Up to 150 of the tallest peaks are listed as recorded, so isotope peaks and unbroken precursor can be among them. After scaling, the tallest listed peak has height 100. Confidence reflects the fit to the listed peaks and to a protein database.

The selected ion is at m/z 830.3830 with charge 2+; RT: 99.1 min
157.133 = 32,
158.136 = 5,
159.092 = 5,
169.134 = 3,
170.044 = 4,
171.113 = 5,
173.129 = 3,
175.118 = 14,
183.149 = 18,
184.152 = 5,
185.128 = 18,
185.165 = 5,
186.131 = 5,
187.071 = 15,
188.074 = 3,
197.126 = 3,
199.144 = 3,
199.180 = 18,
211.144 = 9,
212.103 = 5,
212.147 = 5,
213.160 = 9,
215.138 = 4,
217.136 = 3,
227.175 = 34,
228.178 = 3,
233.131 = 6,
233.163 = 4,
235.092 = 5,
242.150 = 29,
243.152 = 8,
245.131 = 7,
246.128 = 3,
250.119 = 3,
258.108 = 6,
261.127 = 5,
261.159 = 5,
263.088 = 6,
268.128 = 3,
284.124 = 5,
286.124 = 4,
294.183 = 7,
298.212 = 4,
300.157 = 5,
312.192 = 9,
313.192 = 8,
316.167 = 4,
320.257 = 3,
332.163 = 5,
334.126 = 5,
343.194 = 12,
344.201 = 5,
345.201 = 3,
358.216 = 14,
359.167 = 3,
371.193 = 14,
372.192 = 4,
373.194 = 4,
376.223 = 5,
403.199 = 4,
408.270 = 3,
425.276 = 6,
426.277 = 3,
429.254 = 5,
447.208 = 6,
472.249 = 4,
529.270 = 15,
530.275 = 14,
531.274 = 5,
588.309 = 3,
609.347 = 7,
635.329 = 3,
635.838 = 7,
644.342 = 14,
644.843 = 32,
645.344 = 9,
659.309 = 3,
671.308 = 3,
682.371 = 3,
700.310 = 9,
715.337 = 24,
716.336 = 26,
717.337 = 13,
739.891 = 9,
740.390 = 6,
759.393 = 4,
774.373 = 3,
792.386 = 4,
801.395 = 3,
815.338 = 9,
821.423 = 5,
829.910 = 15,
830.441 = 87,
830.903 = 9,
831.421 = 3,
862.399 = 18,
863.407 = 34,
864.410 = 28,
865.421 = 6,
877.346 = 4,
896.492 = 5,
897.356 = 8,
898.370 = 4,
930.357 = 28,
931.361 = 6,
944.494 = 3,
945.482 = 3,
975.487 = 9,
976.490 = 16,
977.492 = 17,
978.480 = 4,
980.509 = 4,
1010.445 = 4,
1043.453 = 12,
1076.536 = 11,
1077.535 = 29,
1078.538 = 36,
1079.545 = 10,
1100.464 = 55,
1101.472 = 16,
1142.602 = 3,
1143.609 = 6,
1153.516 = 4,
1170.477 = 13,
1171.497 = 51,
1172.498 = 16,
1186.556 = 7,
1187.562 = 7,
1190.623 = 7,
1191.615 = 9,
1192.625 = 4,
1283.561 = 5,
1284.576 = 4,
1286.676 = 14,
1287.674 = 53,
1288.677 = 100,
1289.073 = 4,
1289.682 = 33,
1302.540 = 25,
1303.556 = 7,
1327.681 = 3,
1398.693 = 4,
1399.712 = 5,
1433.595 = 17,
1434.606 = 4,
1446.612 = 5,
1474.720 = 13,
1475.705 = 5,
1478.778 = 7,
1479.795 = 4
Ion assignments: 175.118: y(1) +R, 700.310: y(6), 815.338: y(7) +D, 930.357: y(8) +D, 1043.453: y(9) +I, 1100.464: y(10) +G, 1171.497: y(11) +A, 1302.540: y(12) +M, 1433.595: y(13) +M, 227.175: b(2) +LL, 358.216: b(3) +M, 316.167: y(3)-NH3, 1153.516: y(11)-H2O, 199.180: a(2), 242.150: internal AGI, 334.126: internal MMA, 447.208: internal LMMA, 228.178: b(2) iso1, 243.152: internal AGI iso1, 931.361: y(8) iso1, 1101.472: y(10) iso1, 1172.498: y(11) iso1, 1434.606: y(13) iso1
Proposed peptide: LLMMAGIDDCYTSAR
Estimated confidence: 0.99
Mods: none
Chemical formula: C69H114N18O23S3
Calculated mass: 1658.7466 Da
Precursor error: +2.9 ppm
Matched intensity: 24%
Neutral mass: 1658.751 Da

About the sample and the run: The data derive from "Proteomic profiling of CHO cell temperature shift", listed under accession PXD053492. Taxon: Cricetulus griseus. Conditions of this sample: strain: CHO-K1 (monoclonal antibody producing); material: cells; medium: SFM-II; treatment: 37 °C (no shift). Proteolysis: trypsin. Which instrument and fragmentation? Orbitrap Eclipse and HCD.